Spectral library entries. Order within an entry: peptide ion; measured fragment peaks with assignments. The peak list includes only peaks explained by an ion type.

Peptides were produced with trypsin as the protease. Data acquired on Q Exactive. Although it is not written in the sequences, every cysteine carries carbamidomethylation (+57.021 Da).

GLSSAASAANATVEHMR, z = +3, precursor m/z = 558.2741
picco 143.117 int. 1.000 "a(2)+"
picco 159.076 int. 0.149 "internal SA"
picco 171.112 int. 0.426 "b(2)+"
picco 175.118 int. 0.218 "y(1)+"
picco 212.102 int. 0.089 "internal SAA-H2O"
picco 228.096 int. 0.235 "internal SSA-H2O"
picco 230.112 int. 0.139 "internal SAA"
picco 246.107 int. 0.118 "internal SSA"
picco 443.217 int. 0.240 "y(3)+"
picco 572.259 int. 0.371 "y(4)+"
picco 593.783 int. 0.297 "y(11)++"
picco 629.300 int. 0.185 "y(12)++"
picco 664.817 int. 0.036 "y(13)++"
picco 671.327 int. 0.367 "y(5)+"
picco 772.373 int. 0.691 "y(6)+"
picco 843.408 int. 0.329 "y(7)+"
picco 957.454 int. 0.517 "y(8)+"
picco 1028.491 int. 0.389 "y(9)+"
picco 1099.523 int. 0.094 "y(10)+"
picco 1186.557 int. 0.128 "y(11)+"
Reliability: almost certain, 99%

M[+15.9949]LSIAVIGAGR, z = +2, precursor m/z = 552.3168
picco 175.118 int. 0.143 "y(1)+"
picco 197.127 int. 0.105 "b(2)-CH4SO+"
picco 233.130 int. 0.894 "a(2)+"
picco 261.125 int. 0.642 "b(2)+"
picco 330.146 int. 0.158 "b(3)-H2O+"
picco 348.156 int. 0.185 "b(3)+"
picco 360.196 int. 0.260 "y(4)+"
picco 473.280 int. 0.342 "y(5)+"
picco 572.346 int. 0.318 "y(6)+"
picco 643.384 int. 0.825 "y(7)+"
picco 756.466 int. 0.521 "y(8)+"
picco 843.499 int. 1.000 "y(9)+"
Reliability: almost certain, 99%